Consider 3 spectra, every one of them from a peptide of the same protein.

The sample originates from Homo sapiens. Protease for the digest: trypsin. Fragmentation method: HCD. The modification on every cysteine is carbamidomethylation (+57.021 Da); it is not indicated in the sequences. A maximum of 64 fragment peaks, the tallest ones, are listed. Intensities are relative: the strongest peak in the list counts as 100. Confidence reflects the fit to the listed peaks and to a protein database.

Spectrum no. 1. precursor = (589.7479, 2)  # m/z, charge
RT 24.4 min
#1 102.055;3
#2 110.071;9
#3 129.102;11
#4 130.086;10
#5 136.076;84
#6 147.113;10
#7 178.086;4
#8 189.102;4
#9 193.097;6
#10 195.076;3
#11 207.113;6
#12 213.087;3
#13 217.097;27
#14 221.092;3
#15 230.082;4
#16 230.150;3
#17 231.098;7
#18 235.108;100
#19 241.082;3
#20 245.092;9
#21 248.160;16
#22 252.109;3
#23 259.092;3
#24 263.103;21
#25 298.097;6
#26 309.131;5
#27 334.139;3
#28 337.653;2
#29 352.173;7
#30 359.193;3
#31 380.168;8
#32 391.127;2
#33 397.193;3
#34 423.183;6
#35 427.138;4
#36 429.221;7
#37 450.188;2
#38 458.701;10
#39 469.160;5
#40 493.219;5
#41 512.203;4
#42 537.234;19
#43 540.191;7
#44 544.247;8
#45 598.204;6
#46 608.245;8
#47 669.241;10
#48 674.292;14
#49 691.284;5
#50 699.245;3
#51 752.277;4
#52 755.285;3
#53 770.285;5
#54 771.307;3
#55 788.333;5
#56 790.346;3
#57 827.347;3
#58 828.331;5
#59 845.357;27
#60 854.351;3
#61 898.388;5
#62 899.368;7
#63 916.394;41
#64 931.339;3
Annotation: 147.113 y1 +K, 248.160 y2 +T, 537.234 y4 +CE, 674.292 y5 +H, 337.653 y5++, 788.333 y6 +N, 845.357 y7 +G, 423.183 y7++, 916.394 y8 +A, 458.701 y8++, 263.103 b2 +(ac)-GY, 334.139 b3 +A, 931.339 b8, 129.102 y1-H2O, 130.086 y1-NH3, 230.150 y2-H2O, 359.193 y3-H2O, 771.307 y6-NH3, 827.347 y7-H2O, 828.331 y7-NH3, 898.388 y8-H2O, 899.368 y8-NH3, 450.188 y8-NH3++, 245.092 b2-H2O, 235.108 a2, 213.087 internal-ET-H2O, 231.098 internal-ET, 252.109 internal-NH, 298.097 internal-HC, 309.131 internal-GNH, 380.168 internal-AGNH, 391.127 internal-CET, 427.138 internal-HCE, 469.160 internal-GNHC, 102.055 Imm-E, 110.071 Imm-H, 136.076 Imm-Y
Assignment: (ac)-GYAGNHCETK [confident, 99%]

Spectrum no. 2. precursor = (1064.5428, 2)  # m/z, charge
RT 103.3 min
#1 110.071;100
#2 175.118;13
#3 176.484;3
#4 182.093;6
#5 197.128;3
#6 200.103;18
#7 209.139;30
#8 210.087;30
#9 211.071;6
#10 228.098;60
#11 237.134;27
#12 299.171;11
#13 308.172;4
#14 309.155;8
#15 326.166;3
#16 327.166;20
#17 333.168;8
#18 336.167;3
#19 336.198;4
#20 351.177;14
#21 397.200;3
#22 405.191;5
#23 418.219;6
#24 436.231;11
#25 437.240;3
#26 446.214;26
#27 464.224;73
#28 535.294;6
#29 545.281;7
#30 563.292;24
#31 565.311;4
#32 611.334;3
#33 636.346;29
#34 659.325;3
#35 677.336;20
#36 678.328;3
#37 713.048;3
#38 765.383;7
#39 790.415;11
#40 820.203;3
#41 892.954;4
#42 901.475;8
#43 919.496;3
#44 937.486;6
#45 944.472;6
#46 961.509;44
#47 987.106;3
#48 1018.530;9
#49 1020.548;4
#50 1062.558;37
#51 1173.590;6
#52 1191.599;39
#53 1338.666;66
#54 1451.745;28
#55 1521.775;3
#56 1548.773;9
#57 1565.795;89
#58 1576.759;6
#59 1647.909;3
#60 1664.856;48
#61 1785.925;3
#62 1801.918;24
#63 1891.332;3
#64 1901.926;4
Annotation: 175.118 y1 +R, 565.311 y4 +QYV, 636.346 y5 +A, 765.383 y6 +E, 961.509 y8 +PV, 1062.558 y9 +T, 1191.599 y10 +E, 1338.666 y11 +F, 1451.745 y12 +L, 1565.795 y13 +N, 1664.856 y14 +V, 1801.918 y15 +H, 228.098 b2 +(ac)-NA, 327.166 b3 +V, 464.224 b4 +H, 563.292 b5 +V, 677.336 b6 +N, 790.415 b7 +L, 937.486 b8 +F, 944.472 y8-NH3, 1173.590 y10-H2O, 1548.773 y13-NH3, 892.954 y15-NH3++, 210.087 b2-H2O, 211.071 b2-NH3, 309.155 b3-H2O, 446.214 b4-H2O, 545.281 b5-H2O, 659.325 b6-H2O, 200.103 a2, 299.171 a3, 436.231 a4, 535.294 a5, 197.128 internal-PV, 209.139 internal-VH-CO, 237.134 internal-VH, 308.172 internal-AVH, 351.177 internal-HVN, 110.071 Imm-H
Assignment: (ac)-NAVHVNLFETPVEAQYVR [confident, 99%]

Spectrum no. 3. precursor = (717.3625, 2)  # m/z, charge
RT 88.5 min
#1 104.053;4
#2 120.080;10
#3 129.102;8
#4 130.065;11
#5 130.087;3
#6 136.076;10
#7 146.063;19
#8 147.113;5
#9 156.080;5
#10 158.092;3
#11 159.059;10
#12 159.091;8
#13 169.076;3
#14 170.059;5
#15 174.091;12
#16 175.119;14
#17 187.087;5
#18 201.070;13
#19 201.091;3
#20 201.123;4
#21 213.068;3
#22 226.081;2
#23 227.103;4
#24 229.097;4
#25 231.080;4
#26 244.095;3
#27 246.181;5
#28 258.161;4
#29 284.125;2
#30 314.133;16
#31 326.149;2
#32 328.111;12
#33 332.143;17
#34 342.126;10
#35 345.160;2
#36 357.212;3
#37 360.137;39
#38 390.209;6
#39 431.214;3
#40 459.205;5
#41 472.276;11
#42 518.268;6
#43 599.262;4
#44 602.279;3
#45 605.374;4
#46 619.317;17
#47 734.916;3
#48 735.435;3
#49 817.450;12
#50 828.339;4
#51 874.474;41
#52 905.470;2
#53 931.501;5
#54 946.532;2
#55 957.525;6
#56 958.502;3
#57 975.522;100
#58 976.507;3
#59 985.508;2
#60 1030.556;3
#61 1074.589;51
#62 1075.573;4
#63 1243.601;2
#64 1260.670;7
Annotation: 175.119 y1 +R, 390.209 y4 +GAS, 518.268 y5 +Q, 619.317 y6 +T, 817.450 y8 +VV, 874.474 y9 +G, 975.522 y10 +T, 1074.589 y11 +V, 1260.670 y12 +W, 360.137 b2 +(ac)-MW, 459.205 b3 +V, 158.092 y1-NH3, 958.502 y10-NH3, 342.126 b2-H2O, 599.262 b5-H2O, 146.063 a1, 332.143 a2, 431.214 a3, 201.123 internal-VT, 357.212 internal-VTGV, 104.053 Imm-M, 159.091 Imm-W
Assignment: (ac)-MWVTGVVTQGASR [confident, 99%]

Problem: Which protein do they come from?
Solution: Lactadherin (MFGE8, Q08431).

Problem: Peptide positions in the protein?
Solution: GYAGNHCETK (60-69), MWVTGVVTQGASR (136-148), NAVHVNLFETPVEAQYVR (189-206).

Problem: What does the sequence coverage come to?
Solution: Of 387 residues, they cover 41 (11%).